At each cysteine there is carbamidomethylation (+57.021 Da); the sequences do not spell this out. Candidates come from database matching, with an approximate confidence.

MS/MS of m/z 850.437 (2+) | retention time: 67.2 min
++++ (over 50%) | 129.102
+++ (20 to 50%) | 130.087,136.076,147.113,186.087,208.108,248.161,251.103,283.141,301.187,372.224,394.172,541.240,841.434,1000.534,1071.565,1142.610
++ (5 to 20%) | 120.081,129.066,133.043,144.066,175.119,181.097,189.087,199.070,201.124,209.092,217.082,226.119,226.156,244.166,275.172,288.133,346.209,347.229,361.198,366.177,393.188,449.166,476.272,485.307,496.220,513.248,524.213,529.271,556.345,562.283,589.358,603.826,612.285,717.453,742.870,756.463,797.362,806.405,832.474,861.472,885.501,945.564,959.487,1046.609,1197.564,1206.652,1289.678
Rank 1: QPGQFAAN[Deamidated]ETVAIAGPK
Confidence: firm
Calculated mass: 1698.8577 Da; Share of listed intensity explained: 65%; Backbone bonds with an ion: 14 of 16; Observed mass: 1698.859 Da
Fragment annotation:
y1	147.113
y2	244.166
y3	301.187
y4	372.224
y5	485.307
y6	556.345
y8	756.463
y9	885.501
y10	1000.534
y11	1071.565
y12	1142.610
y13	1289.678
b2	226.119
b3	283.141
y1-H2O	129.102
y1-NH3	130.087
y2-H2O	226.156
b2-H2O	208.108
b2-NH3	209.092
b4-H2O	393.188
b4-NH3	394.172
b5-NH3	541.240
b6-NH3	612.285
b8-H2O	797.362
b12-H2O	1197.564
p-H2O++	841.434
internal AG	129.066
internal GQ	186.087
internal TV	201.124
immonium F	120.081

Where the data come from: Conditions of this sample: organism: Clostridium kluyveri-dominated enrichment culture; material: cell pellet; medium: mineral medium. The peptides result from digestion with trypsin. For these measurements the instrument was Q Exactive and fragmentation was done by HCD.